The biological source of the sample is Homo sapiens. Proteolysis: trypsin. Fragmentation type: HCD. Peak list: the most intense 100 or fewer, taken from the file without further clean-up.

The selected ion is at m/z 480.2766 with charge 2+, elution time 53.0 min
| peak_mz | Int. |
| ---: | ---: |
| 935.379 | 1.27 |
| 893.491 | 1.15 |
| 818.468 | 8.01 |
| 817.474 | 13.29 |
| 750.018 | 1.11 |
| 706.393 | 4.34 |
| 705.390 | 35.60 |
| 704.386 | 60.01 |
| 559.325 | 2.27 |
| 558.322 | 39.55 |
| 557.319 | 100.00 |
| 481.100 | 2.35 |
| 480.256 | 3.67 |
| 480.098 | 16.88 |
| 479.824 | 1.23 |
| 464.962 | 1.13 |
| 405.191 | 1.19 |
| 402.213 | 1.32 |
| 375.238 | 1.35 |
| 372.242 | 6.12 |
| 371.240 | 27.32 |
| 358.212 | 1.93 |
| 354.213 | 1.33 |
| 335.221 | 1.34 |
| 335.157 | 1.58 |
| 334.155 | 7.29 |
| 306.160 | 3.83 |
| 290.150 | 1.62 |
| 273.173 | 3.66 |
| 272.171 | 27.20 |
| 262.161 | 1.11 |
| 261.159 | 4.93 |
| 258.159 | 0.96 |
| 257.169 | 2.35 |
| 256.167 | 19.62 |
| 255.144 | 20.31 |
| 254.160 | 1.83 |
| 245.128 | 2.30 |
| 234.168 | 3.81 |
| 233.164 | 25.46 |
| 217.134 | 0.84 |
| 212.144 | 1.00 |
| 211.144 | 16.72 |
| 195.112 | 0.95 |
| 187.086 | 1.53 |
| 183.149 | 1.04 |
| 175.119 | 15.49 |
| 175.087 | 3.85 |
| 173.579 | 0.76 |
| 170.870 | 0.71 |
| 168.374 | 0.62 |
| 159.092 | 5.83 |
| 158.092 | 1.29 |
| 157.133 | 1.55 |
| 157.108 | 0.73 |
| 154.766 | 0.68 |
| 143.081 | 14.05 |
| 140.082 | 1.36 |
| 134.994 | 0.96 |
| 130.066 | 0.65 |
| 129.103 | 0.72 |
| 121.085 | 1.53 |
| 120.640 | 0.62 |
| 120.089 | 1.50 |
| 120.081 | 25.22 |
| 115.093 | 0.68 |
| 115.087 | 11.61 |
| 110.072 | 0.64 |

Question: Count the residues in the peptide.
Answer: The peptide is 8 residues long.

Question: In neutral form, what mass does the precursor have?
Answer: Neutral mass: 958.539 Da; formula: (m/z − 1.00728) × 2.

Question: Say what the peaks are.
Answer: 175.119 [y1], 272.171 [y2], 371.240 [y3], 557.319 [y4], 704.386 [y5], 817.474 [y6], 143.081 [b2], 256.167 [b3], 157.108 [y1-H2O], 158.092 [y1-NH3], 254.160 [y2-H2O], 255.144 [y2-NH3], 354.213 [y3-NH3], 115.087 [a2], 233.164 [internal LF-CO], 261.159 [internal LF], 306.160 [internal FW-CO], 334.155 [internal FW], 120.081 [immonium F], 159.092 [immonium W], 121.085 [immonium F 13C], 234.168 [internal LF-CO 13C], 257.169 [b3 13C], 262.161 [internal LF 13C], 273.173 [y2 13C], 335.157 [internal FW 13C], 372.242 [y3 13C], 558.322 [y4 13C], 559.325 [y4 13C2], 705.390 [y5 13C], 706.393 [y5 13C2]

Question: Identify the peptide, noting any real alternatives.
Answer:
- AALFWVPR, 0.99

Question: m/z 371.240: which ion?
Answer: The m/z 371.240 peak is y3, meaning the last 3 residues (VPR), charge 1+.